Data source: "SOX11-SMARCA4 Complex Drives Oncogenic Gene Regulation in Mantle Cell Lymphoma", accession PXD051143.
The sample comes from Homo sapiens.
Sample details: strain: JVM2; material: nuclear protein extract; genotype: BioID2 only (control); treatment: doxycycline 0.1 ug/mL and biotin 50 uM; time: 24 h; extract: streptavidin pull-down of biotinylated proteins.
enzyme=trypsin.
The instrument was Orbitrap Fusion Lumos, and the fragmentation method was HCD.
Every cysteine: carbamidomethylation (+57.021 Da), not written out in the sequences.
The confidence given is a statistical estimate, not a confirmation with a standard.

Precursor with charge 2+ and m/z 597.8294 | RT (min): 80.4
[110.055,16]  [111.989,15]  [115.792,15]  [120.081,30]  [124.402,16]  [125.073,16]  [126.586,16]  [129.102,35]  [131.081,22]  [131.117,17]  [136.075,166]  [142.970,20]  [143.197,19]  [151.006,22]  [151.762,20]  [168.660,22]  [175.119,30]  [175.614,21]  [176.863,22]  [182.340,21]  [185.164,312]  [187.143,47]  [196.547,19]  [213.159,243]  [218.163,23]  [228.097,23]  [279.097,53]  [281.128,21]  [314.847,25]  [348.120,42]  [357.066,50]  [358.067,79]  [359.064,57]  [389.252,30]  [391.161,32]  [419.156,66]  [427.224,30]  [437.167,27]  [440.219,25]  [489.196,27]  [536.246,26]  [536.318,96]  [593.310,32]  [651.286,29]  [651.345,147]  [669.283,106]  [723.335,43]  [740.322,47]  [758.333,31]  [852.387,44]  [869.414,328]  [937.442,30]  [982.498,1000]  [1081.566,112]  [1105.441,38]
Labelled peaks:
175.119 → y1
389.252 → y3
536.318 → y4
651.345 → y5
869.414 → y6
982.498 → y7
1081.566 → y8
213.159 → b2
852.387 → y6-17
185.164 → a2
120.081 → Imm-F
Ranking:
* IVIW(+31.99)DFLTR, probability 0.90
Formula: C57H87N13O15
Calculated monoisotopic mass: 1193.6445 Da
Mass error: -0.2 ppm
Explained intensity: 61%
Bonds covered: 7 of 8
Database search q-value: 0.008
Taxon: Homo sapiens
Observed mass: 1193.644 Da
Stretches of unproven order: L7-T8